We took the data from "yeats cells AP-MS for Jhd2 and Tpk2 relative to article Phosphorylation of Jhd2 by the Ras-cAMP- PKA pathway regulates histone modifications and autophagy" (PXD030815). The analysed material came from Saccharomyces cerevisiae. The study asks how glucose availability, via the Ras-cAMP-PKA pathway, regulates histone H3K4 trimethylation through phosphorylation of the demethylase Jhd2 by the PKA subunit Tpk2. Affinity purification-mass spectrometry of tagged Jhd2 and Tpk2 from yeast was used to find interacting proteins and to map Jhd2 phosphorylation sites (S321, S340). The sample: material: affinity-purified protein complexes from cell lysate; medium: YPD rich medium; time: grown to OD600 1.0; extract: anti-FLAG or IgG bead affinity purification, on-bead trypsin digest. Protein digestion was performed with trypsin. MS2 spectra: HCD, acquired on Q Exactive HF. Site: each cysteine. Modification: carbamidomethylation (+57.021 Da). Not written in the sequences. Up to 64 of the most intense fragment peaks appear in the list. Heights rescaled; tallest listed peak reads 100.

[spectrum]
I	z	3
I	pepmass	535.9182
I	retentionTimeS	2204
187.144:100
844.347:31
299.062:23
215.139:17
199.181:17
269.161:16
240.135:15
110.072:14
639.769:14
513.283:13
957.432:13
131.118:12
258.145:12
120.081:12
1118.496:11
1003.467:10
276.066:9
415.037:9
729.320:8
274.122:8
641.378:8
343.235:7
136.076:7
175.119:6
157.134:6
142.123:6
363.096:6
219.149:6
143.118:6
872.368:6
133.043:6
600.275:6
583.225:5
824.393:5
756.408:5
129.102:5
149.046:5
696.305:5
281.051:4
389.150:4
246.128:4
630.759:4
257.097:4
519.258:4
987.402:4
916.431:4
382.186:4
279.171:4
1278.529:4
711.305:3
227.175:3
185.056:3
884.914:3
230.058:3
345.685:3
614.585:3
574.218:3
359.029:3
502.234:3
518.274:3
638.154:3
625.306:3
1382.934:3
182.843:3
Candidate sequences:
1. TILCDSCDKPFHI [0.99]
Calculated mass: 1604.7327 Da
Mass error: +0.0 ppm
Bond coverage: 9 of 12
Neutral mass: 1604.733 Da
Termini: one end was not made by the enzyme
Order not fixed by the main ion series: T1-I2, P10-F11, H12-I13
Peak labels: 110.072 immonium H, 120.081 immonium F, 133.043 immonium C(cam), 187.144 a2, 199.181 int(IL-CO), 215.139 b2, 227.175 int(IL), 246.128 int(LC-CO), 269.161 y2, 274.122 int(LC), 276.066 int(CD), 363.096 int(CDS), 382.186 int(PFH), 389.150 int(LCD), 502.234 y8^2, 513.283 y4, 630.759 y10-H2O^2, 639.769 y10^2, 641.378 y5, 696.305 y11^2, 729.320 b12-NH3^2, 756.408 y6, 916.431 y7, 1003.467 y8, 1118.496 y9, 1278.529 y10